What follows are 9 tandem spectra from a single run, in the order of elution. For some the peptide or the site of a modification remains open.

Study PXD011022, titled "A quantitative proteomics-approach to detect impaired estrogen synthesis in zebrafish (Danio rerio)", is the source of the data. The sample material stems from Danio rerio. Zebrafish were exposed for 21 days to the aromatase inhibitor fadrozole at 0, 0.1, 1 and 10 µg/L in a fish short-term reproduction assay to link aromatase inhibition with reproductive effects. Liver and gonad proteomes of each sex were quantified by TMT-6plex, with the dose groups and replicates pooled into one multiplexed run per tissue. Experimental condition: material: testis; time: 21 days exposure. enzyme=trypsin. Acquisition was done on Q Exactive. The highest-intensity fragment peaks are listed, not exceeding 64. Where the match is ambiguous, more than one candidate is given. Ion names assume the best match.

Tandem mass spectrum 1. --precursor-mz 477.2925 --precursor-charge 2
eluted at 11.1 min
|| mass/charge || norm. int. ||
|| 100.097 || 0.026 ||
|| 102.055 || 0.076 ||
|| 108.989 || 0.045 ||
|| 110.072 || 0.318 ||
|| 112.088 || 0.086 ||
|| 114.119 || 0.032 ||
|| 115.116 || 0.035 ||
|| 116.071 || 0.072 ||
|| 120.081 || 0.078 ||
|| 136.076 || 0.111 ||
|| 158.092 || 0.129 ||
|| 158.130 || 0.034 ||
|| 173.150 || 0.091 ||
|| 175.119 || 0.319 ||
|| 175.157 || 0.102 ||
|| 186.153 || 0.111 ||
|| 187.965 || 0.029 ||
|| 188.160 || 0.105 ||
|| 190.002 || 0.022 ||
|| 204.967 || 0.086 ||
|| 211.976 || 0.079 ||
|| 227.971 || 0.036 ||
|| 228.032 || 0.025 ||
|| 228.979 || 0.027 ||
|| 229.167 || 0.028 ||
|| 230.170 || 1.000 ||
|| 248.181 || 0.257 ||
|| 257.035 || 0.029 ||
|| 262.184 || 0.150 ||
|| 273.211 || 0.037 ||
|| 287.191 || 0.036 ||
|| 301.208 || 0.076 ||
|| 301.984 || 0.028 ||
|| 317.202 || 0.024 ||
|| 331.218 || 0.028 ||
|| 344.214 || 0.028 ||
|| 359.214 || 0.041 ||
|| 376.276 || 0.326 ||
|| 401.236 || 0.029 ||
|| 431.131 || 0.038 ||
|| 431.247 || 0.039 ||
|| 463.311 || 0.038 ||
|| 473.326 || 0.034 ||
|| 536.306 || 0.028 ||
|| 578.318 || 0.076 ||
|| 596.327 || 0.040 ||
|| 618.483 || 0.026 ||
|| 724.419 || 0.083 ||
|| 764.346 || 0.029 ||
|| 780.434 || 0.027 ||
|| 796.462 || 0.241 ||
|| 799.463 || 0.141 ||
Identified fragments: none made
Peptide candidates: no confident match
Neutral mass: 952.570 Da

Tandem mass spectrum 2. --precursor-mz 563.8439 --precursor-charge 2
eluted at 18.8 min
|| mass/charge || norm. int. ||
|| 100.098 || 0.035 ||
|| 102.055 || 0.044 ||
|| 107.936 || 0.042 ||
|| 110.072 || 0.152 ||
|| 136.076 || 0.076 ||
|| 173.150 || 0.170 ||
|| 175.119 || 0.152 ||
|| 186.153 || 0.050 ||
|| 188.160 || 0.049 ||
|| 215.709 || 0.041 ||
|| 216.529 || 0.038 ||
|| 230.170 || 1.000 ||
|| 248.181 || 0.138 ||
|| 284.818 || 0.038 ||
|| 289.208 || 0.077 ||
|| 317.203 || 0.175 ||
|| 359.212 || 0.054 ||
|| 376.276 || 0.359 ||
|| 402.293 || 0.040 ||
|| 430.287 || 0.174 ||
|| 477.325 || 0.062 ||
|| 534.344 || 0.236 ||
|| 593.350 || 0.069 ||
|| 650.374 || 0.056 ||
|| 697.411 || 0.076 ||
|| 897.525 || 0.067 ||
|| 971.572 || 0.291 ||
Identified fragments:
| m/z | ion |
|---|---|
| 175.119 | y1 +R |
| 534.344 | y4 +VLF |
| 697.411 | y5 +Y |
| 317.203 | b1 +[+229.1629]-S |
| 430.287 | b2 +L |
| 593.350 | b3 +Y |
| 289.208 | a1 |
| 402.293 | a2 |
| 136.076 | immonium Y |
| 230.170 | intact tag |
Peptide candidates:
1. [+229.1629]-SLYVLFR [65%]
Neutral mass: 1125.673 Da

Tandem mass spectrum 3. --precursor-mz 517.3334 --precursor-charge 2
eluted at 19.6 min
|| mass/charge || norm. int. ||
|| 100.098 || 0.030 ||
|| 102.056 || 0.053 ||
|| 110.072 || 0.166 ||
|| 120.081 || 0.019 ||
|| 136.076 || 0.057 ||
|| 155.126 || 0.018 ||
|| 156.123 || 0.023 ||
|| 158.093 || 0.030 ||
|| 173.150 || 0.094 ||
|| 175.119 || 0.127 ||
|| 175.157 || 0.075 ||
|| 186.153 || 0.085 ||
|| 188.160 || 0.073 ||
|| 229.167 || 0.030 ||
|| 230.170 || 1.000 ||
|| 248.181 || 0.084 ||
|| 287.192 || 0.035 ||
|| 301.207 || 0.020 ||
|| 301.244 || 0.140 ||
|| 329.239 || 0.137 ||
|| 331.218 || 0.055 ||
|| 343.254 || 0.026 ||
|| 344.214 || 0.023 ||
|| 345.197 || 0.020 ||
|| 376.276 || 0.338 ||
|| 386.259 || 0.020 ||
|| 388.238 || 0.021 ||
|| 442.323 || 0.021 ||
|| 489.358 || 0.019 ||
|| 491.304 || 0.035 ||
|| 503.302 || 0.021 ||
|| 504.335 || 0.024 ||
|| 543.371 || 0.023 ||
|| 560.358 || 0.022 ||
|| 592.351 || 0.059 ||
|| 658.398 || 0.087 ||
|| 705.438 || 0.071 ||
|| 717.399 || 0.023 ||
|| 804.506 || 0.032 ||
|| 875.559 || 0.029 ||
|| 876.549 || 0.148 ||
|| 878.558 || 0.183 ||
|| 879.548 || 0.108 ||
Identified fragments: none made
Peptide candidates: no peptide assigned
Neutral mass: 1032.652 Da

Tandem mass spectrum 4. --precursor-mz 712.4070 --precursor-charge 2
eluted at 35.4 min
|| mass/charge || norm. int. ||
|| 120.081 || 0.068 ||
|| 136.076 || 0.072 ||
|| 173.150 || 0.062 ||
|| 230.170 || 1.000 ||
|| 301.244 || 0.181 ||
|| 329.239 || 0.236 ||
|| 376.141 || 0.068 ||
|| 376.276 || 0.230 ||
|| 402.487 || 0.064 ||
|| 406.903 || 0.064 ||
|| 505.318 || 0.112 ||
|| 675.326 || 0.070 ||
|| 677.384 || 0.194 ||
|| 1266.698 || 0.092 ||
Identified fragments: none made
Peptide candidates: none found
Neutral mass: 1422.799 Da

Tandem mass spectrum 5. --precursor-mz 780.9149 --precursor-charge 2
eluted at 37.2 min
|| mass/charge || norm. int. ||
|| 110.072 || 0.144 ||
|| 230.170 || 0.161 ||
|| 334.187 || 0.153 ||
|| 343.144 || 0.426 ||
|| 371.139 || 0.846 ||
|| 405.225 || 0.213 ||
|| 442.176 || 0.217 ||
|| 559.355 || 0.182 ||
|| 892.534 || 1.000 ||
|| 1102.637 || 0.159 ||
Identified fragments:
| m/z | ion |
|---|---|
| 405.225 | y3 +VMR |
| 230.170 | intact tag |
Peptide candidates:
1. [+229.1629]-SLEPLSGQDVMR [60%]
Neutral mass: 1559.815 Da

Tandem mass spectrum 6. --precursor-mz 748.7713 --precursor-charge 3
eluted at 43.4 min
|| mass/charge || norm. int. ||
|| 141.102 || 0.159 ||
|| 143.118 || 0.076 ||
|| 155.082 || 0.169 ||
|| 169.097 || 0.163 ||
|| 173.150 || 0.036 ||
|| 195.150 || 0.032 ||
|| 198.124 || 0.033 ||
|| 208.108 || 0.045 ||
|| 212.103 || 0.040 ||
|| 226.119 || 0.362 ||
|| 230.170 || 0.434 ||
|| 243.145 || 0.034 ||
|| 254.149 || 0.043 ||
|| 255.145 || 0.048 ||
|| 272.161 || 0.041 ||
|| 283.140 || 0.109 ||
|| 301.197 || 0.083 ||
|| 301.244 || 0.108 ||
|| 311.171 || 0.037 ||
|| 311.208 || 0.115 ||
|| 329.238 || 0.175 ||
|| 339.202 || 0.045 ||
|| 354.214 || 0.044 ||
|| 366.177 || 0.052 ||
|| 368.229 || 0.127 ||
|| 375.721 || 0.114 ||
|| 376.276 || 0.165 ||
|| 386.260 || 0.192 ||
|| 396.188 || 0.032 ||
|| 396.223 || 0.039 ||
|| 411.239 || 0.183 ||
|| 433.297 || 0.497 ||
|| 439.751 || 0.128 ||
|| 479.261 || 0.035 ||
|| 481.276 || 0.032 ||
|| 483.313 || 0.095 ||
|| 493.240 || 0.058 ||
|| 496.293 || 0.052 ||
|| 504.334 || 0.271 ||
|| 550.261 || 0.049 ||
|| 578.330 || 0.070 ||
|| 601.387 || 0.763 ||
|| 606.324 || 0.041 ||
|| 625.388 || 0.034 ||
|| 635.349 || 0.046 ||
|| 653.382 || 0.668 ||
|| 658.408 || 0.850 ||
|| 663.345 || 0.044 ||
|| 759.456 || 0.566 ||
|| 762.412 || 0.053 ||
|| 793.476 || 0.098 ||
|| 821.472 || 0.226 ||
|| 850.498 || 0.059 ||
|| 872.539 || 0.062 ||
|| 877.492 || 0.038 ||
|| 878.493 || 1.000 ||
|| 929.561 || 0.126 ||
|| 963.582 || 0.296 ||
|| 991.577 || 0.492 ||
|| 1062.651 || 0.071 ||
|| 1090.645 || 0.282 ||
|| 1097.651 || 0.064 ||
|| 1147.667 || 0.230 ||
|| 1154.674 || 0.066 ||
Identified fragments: none made
Peptide candidates: no confident match
Neutral mass: 2243.292 Da

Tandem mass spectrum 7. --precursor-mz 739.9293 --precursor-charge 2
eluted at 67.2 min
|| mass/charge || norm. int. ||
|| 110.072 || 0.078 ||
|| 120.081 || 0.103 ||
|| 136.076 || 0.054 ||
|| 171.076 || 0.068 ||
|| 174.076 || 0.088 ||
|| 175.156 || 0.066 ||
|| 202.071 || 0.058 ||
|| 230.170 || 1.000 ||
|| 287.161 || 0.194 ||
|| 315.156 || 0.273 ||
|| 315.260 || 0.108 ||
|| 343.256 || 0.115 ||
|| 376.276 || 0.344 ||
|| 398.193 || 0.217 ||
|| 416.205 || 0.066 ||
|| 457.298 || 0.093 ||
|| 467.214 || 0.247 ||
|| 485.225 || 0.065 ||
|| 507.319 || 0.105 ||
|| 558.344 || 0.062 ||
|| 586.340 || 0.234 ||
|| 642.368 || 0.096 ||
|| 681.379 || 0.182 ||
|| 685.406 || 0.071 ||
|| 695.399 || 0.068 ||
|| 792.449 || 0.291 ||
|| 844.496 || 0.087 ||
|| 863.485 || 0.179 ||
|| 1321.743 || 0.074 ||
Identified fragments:
| m/z | ion |
|---|---|
| 376.276 | y1 +K[+229.1629] |
| 507.319 | y2 +M |
| 681.379 | y4 +SS |
| 343.256 | b1 +[+229.1629]-L |
| 457.298 | b2 +N |
| 586.340 | b3 +E |
| 685.406 | b4 +V |
| 315.260 | a1 |
| 558.344 | a3 |
| 230.170 | intact tag |
Peptide candidates:
1. [+229.1629]-LNEVLSSMK[+229.1629] [95%]
Protein match: Isocitrate dehydrogenase [NAD] subunit, mitochondrial (idh3b, A0A2R8QPC9) | Neutral mass: 1477.844 Da | Residues the ladder does not order: none

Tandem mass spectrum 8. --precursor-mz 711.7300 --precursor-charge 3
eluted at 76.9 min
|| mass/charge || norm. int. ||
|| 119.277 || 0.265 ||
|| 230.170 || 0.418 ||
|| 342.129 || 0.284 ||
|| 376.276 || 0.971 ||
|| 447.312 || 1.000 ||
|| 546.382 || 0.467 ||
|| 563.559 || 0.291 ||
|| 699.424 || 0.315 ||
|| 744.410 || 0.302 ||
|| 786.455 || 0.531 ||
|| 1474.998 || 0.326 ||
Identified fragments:
| m/z | ion |
|---|---|
| 376.276 | y1 +K[+229.1629] |
| 447.312 | y2 +A |
| 546.382 | y3 +V |
| 699.424 | b4 |
| 786.455 | b5 +S |
| 342.129 | internal PED |
| 230.170 | intact tag |
Peptide candidates:
1. [+229.1629]-LQLDSPEDAEFIVAK[+229.1629] [90%]
Protein match: 26S proteasome non-ATPase regulatory subunit 3 (psmd3, Q6NYV1) | Neutral mass: 2132.168 Da | Residues the ladder does not order: L1-D4, P6-I12

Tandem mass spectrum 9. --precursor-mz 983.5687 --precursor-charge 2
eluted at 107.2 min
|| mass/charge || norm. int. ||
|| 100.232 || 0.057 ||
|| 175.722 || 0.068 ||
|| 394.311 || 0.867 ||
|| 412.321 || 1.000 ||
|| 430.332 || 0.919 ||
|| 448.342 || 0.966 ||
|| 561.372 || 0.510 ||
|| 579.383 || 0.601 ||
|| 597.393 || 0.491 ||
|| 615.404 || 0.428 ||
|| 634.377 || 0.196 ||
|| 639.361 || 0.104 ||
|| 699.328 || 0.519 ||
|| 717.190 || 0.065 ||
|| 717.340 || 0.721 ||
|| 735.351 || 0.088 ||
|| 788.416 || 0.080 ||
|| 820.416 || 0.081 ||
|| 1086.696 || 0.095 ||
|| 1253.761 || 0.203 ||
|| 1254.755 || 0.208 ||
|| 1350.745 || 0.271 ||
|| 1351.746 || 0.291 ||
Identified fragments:
| m/z | ion |
|---|---|
| 615.404 | y4 |
| 1351.746 | b9 |
| 597.393 | y4-H2O |
Peptide candidates:
1. [+229.1629]-RLWQAPQNQPAAK[+229.1629] [60%]
Neutral mass: 1965.123 Da